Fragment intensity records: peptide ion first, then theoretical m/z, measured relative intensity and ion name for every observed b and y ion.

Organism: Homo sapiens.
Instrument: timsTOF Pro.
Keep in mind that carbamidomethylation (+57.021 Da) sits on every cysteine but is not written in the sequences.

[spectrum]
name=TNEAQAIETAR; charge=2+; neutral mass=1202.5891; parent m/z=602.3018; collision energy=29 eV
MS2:
544.2361[999] [b5] 347.2037[984] [y3] 589.3304[909] [y5] 416.1776[804] [b4] 660.3675[683] [y6] 859.4632[639] [y8] 476.2463[511] [y4] 788.4261[488] [y7] 988.5058[180] [y9]

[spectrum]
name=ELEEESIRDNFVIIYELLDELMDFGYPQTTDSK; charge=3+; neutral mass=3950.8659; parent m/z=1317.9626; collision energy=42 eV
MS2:
776.3785[999] [y7] 551.2566[861] [b9(2+)] 939.4418[723] [y8] 990.4835[695] [b16(2+)] 1478.7123[586] [b24(2+)] 1161.0811[580] [b19(2+)] 844.4305[528] [b14(2+)] 551.2672[488] [y5] 1215.5488[488] [b10] 731.3464[459] [b12(2+)]
717.2938[425] [b6] 996.4633[390] [y9] 1282.1443[390] [b21(2+)] 681.8123[385] [b11(2+)] 450.2195[379] [y4] 1347.6646[373] [b22(2+)] 1507.2230[350] [b25(2+)] 1047.0255[316] [b17(2+)] 1389.5991[264] [y12] 1143.5317[166] [y10]
1258.5586[126] [y11]

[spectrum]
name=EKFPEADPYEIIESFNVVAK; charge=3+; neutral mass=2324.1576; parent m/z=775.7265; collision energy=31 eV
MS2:
660.3113[999] [b11(2+)] 603.7693[523] [b10(2+)] 824.8907[505] [b14(2+)] 1034.5173[408] [y18(2+)] 530.3297[401] [y5] 716.8534[398] [b12(2+)] 702.3457[390] [b6] 405.2133[383] [b3] 893.4727[358] [y8] 677.3981[354] [y6]
781.3747[351] [b13(2+)] 817.3727[326] [b7] 317.2183[319] [y3] 1006.5568[311] [y9] 560.3240[279] [y10(2+)] 416.2867[272] [y4] 1206.5314[222] [b10] 764.4301[147] [y7] 1119.6409[147] [y10] 1077.4888[47] [b9]

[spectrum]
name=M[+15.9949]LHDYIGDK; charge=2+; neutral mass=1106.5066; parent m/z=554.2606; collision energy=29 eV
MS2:
319.1612[999] [y3] 789.3600[575] [b6] 960.4785[544] [y8] 432.2453[464] [y4] 710.3356[424] [y6] 261.1267[393] [b2] 846.3815[376] [b7] 262.1397[362] [y2] 676.2759[345] [b5] 398.1856[331] [b3]
847.3945[230] [y7] 595.3086[221] [y5] 961.4084[195] [b8]

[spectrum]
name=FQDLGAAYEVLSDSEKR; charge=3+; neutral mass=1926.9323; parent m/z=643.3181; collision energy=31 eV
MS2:
826.9099[999] [y15(2+)] 648.8251[797] [y11(2+)] 634.3155[769] [y5] 721.3475[750] [y6] 432.2565[667] [y3] 890.9392[667] [y16(2+)] 712.8544[612] [y13(2+)] 632.3038[576] [b6] 504.2453[566] [b4] 276.1343[539] [b2]
684.3437[525] [y12(2+)] 391.1612[488] [b3] 417.7194[479] [y7(2+)] 519.2885[424] [y4] 866.4043[391] [b8] 995.4469[387] [b9] 1062.5426[387] [y9] 769.3965[345] [y14(2+)] 703.3409[327] [b7] 834.4316[313] [y7]
467.2536[281] [y8(2+)] 933.5000[272] [y8] 303.2139[244] [y2] 613.3066[244] [y10(2+)] 1225.6060[207] [y10] 1296.6431[207] [y11] 531.7749[175] [y9(2+)] 1207.5994[152] [b11]

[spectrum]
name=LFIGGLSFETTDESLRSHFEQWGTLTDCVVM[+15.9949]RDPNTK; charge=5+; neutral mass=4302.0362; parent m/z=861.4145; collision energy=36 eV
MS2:
782.8765[999] [y13(2+)] 954.9507[900] [y16(2+)] 1235.5872[761] [y10] 726.3345[648] [y12(2+)] 261.1598[642] [b2] 1083.5013[615] [y18(2+)] 601.3708[609] [b6] 976.4880[596] [y8] 861.9111[536] [y15(2+)] 459.2562[516] [y4]
431.2653[509] [b4] 374.2438[470] [b3] 488.2867[463] [b5] 1075.5564[410] [y9] 675.8107[404] [y11(2+)] 964.5139[139] [b9]

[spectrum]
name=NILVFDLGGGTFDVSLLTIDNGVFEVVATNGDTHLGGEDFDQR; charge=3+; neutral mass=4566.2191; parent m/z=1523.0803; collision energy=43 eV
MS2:
866.8797[999] [y16(2+)] 440.2867[988] [b4] 341.2183[858] [b3] 815.4662[793] [b7] 637.7916[782] [y11(2+)] 702.3821[640] [b6] 872.4876[586] [b8] 1516.7334[445] [y28(2+)]

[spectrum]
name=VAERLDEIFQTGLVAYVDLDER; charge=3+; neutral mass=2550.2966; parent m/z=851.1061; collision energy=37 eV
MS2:
926.4942[999] [b8] 736.8908[955] [b13(2+)] 821.9436[955] [b15(2+)] 300.1554[843] [b3] 463.7507[836] [b8(2+)] 680.3488[807] [b12(2+)] 869.9542[799] [y15(2+)] 304.1616[755] [y2] 1201.6212[740] [b10] 651.8381[710] [b11(2+)]
746.3679[644] [y6] 813.4121[629] [y14(2+)] 601.3142[621] [b10(2+)] 813.4101[599] [b7] 569.3406[570] [b5] 786.4250[570] [b14(2+)] 909.4312[562] [y7] 980.4683[444] [y8] 532.2725[407] [y4] 407.2087[400] [b7(2+)]
1249.6423[370] [y11] 1302.6688[252] [b11] 1079.5367[237] [y9] 1350.6899[178] [y12] 684.3675[163] [b6] 625.3248[148] [y11(2+)] 1073.5626[67] [b9]

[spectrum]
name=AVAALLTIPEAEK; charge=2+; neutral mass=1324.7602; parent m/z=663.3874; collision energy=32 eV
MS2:
573.2878[999] [y5] 242.1499[685] [b3] 900.5037[479] [y8] 313.1870[291] [b4] 787.4196[291] [y7] 686.3719[249] [y6] 1084.6249[226] [y10] 347.1925[172] [y3] 426.2711[170] [b5] 1155.6620[164] [y11]
1013.5878[154] [y9] 276.1554[152] [y2] 640.4028[142] [b7] 476.2351[131] [y4] 753.4869[71] [b8] 539.3552[18] [b6]

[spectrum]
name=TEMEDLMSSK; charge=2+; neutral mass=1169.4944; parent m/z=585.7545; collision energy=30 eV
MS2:
940.4114[999] [y8] 809.3710[417] [y7] 680.3284[403] [y6] 321.1768[380] [y3] 565.3014[328] [y5] 491.1806[225] [b4] 452.2173[184] [y4] 1069.4540[165] [y9] 231.0975[131] [b2] 234.1448[117] [y2]
606.2076[111] [b5] 850.3321[83] [b7] 719.2916[63] [b6] 362.1380[51] [b3]

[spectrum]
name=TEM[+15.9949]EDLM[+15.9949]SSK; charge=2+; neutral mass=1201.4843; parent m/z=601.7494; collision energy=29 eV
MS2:
825.3658[999] [y7] 696.3232[636] [y6] 321.1768[500] [y3] 622.2025[482] [b5] 972.4012[465] [y8] 231.0975[460] [b2] 378.1329[284] [b3]

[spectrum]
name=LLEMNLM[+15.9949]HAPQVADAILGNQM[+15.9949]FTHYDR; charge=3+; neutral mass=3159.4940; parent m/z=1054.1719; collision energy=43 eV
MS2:
884.4096[999] [y15(2+)] 1150.5475[804] [y20(2+)] 1046.4995[664] [y18(2+)] 1284.5426[569] [y10] 791.3776[564] [y13(2+)] 838.3842[553] [y6] 861.4209[530] [b7] 691.3158[508] [y5] 453.2092[502] [y3] 590.2681[458] [y4]
697.3520[407] [b12(2+)] 290.1459[391] [y2] 487.2585[374] [b4] 790.3840[374] [b14(2+)] 1113.4781[368] [y8] 699.3170[363] [y11(2+)] 882.4446[318] [b16(2+)] 614.2642[301] [y9(2+)] 1082.0181[296] [y19(2+)] 985.4196[268] [y7]
1088.5481[268] [b20(2+)] 557.2427[257] [y8(2+)] 1069.5168[212] [b9] 1510.7107[201] [y12] 642.7750[50] [y10(2+)] 825.9025[50] [b15(2+)]

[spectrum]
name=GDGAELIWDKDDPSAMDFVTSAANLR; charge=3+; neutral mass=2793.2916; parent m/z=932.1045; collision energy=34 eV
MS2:
732.3999[999] [y7] 631.3522[698] [y6] 430.1569[682] [b5] 489.7720[583] [y9(2+)] 1069.9943[553] [y19(2+)] 544.3202[503] [y5] 785.8546[492] [b15(2+)] 978.5367[492] [y9] 797.8801[389] [y15(2+)] 1224.6041[385] [y11]
648.3243[362] [y12(2+)] 656.3250[362] [b7] 831.4683[355] [y8] 543.2409[328] [b6] 473.2831[309] [y4] 982.4225[305] [b18(2+)] 1093.5636[294] [y10] 658.2937[282] [b12(2+)] 1126.5363[278] [y20(2+)] 976.9545[275] [y18(2+)]
1125.9966[252] [b21(2+)] 908.8884[236] [b17(2+)] 1031.9568[236] [b19(2+)] 402.2459[229] [y3] 842.4043[217] [b8] 851.3749[198] [b16(2+)] 750.3361[187] [b14(2+)] 1183.0782[183] [y21(2+)] 1197.0337[149] [b23(2+)] 1315.5801[88] [b12]

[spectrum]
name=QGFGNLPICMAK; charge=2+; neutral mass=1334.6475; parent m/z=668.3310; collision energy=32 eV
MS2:
719.3579[999] [y6] 349.1904[931] [y3] 617.3042[633] [b6] 832.4420[377] [y7] 622.3051[362] [y5] 504.2201[350] [b5] 1150.5747[347] [y10] 509.2210[324] [y4] 1207.5962[302] [y11] 1003.5063[275] [y9]
333.1557[230] [b3] 390.1772[181] [b4] 827.4410[155] [b8] 1118.5122[106] [b10] 946.4849[72] [y8]